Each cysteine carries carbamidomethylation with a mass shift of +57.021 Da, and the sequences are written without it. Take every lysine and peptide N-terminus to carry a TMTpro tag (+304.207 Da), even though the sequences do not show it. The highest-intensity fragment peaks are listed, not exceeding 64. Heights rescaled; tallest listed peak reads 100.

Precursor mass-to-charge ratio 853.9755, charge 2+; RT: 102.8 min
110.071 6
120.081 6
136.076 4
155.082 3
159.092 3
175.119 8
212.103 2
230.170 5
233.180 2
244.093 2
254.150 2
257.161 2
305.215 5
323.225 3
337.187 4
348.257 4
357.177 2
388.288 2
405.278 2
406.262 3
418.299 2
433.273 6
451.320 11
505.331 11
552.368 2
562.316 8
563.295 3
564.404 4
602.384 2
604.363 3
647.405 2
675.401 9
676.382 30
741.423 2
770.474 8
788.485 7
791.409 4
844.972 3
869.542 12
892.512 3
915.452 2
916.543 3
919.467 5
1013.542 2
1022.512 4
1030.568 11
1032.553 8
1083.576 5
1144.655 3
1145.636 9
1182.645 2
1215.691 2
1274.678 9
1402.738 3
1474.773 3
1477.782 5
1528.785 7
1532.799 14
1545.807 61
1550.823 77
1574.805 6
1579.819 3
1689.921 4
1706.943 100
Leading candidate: QEIIQDLASMVR
P(correct): 60%
Could also be: QEIIQDLAAM[+15.9949]VR [35%]
Neutral mass: 1705.936 Da
Peak assignments (best match): 175.119: y1, 257.161: y2-NH3, 305.215: whole tag, 357.177: internal IQD, 405.278: a1, 433.273: b1, 562.316: b2, 563.295: y5, 647.405: a3, 675.401: b3, 676.382: y6, 770.474: b4-H2O, 788.485: b4, 791.409: y7, 844.972: parent-H2O++, 916.543: b5, 919.467: y8, 1032.553: y9, 1144.655: b7, 1145.636: y10, 1215.691: b8, 1274.678: y11, 1706.943: parent

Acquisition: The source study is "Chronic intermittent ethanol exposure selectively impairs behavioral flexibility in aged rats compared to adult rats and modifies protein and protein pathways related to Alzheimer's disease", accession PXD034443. The biological material was derived from Rattus norvegicus. Hippocampus homogenized in 8 M urea/HEPES by sonication, reduced with TCEP, alkylated with iodoacetamide, trypsin digested; TMTpro labelled, fractionated, phosphopeptides enriched for phospho runs; analysed on Q Exactive HF. Conditions of this sample: material: hippocampus; time: young adult (8 weeks old at start); tmt mix: ethanol gavage and water gavage rats; fraction: 6. Digested with trypsin. These spectra were measured on Q Exactive HF.